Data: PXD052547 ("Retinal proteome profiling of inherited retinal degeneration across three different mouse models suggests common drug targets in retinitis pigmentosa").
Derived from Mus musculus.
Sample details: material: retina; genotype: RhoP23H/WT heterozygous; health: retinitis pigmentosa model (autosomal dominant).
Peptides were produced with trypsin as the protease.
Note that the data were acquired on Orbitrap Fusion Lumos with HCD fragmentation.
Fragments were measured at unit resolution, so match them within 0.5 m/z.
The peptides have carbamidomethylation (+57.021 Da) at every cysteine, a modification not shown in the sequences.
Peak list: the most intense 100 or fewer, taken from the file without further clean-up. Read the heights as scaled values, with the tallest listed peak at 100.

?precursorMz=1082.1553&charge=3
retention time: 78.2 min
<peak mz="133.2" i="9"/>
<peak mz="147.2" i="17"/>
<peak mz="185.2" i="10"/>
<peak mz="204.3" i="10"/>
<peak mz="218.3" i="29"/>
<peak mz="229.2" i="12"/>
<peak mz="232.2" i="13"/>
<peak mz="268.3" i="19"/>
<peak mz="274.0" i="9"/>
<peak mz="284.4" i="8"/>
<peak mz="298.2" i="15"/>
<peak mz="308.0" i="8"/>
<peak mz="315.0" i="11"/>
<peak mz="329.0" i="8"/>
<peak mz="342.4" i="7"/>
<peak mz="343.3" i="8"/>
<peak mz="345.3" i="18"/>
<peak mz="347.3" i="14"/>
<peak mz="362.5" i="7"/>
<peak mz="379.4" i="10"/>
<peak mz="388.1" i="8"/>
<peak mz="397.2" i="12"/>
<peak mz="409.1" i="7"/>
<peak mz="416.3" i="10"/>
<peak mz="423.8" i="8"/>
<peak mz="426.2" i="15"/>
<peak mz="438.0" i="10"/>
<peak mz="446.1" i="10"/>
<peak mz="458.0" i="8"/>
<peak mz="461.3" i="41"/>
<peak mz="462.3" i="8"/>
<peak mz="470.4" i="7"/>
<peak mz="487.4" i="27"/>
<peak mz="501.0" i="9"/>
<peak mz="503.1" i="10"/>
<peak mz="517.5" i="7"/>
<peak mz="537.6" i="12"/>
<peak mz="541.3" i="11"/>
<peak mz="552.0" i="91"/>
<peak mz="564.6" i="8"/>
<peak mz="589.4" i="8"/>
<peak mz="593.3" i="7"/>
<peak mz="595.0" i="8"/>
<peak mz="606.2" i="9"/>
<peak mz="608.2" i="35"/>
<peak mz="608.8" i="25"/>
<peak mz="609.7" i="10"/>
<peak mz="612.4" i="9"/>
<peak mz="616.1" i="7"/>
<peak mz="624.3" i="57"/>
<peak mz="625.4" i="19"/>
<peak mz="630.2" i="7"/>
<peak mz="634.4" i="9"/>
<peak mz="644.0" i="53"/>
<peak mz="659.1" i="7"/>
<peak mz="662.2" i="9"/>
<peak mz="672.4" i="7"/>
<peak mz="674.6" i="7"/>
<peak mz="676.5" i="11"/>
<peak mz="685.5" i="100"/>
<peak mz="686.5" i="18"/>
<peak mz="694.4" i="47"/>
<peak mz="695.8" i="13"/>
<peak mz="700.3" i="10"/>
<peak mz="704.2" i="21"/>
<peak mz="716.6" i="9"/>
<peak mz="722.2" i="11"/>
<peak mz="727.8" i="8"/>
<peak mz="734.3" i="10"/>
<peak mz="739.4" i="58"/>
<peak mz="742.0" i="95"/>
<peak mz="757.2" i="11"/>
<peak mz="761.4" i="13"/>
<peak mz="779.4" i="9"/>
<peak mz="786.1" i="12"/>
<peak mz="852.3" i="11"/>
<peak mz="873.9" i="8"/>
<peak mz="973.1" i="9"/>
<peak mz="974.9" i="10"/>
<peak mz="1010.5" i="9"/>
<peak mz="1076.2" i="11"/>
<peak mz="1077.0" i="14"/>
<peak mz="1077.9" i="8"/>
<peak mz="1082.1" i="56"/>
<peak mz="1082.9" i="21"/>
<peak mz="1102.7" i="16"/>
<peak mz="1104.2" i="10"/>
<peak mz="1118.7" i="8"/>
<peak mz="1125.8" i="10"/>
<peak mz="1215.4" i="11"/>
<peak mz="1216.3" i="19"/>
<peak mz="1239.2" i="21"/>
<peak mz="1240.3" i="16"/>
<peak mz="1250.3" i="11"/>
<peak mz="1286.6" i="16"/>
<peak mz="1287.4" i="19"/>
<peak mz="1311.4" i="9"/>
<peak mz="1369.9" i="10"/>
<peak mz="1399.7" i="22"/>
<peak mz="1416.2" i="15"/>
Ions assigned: 147.2 is y1, 218.3 is y2, 347.3 is y3, 461.3 is y4, 624.3 is y5, 739.4 is y6, 852.3 is y7, 1010.5 is y9, 1399.7 is y12, 700.3 is y12^2+, 298.2 is b2, 426.2 is b3, 589.4 is b4, 704.2 is b5, 761.4 is b6, 438.0 is b7^2+, 487.4 is b8^2+, 1102.7 is b9, 552.0 is b9^2+, 1215.4 is b10, 608.2 is b10^2+, 1286.6 is b11, 644.0 is b11^2+, 694.4 is b12^2+, 409.1 is b3-17, 133.2 is a1, 1076.2 is precursor-18^3+, 462.3 is y4 13C, 625.4 is y5 13C
Best hit: CHQYDGLVELATICALCNDSALDYNEAK isolated at M+1
Chance of being right: 0.90
Competing matches: nothing close
PTMs: only the fixed ones
Molecular formula: C136H211N37O49S3
Cleavages seen: 20 of 27
Source protein: Sarcoplasmic/endoplasmic reticulum calcium ATPase 2 (Atp2a2, O55143)
Taxon: Mus musculus
Observed mass: 3243.444 Da (M+1 peak)